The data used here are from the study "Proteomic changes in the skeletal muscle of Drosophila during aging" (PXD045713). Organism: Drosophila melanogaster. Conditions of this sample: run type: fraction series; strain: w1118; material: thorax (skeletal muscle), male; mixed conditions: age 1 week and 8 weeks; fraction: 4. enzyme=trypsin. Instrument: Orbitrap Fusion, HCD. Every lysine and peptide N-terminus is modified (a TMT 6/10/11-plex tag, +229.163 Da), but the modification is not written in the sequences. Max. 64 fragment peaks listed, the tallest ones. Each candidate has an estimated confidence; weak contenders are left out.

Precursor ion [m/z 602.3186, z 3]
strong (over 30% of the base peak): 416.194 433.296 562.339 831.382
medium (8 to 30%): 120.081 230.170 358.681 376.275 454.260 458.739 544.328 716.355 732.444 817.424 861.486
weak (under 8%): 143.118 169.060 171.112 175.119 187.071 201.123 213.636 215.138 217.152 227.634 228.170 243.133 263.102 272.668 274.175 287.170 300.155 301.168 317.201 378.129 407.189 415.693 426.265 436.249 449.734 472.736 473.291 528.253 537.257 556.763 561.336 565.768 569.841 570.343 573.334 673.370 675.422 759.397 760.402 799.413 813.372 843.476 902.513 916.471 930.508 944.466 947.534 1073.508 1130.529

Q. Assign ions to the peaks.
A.
120.081 imm F
143.118 GI-CO internal
169.060 EG-H2O internal
171.112 GI internal
187.071 EG internal
215.138 IE-CO internal
217.152 y2++
227.634 b2++
230.170 whole tag
243.133 IE internal
263.102 FD internal
272.668 y3-H2O++
300.155 IEG internal
301.168 b3++
317.201 b1
358.681 b4++
376.275 y1
378.129 FDD internal
407.189 b5-H2O++
416.194 b5++
426.265 a2
433.296 y2
436.249 b2-H2O
454.260 b2
472.736 b6++
528.253 b7-H2O++
537.257 b7++
544.328 y3-H2O
556.763 b8-H2O++
562.339 y3
565.768 b8++
573.334 a3
675.422 y4
716.355 b4
732.444 y5
813.372 b5-H2O
831.382 b5
843.476 y6-H2O
861.486 y6
916.471 a6
944.466 b6
1073.508 b7
1130.529 b8

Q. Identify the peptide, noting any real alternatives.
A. SHFDDIEGIEGK, probability 99%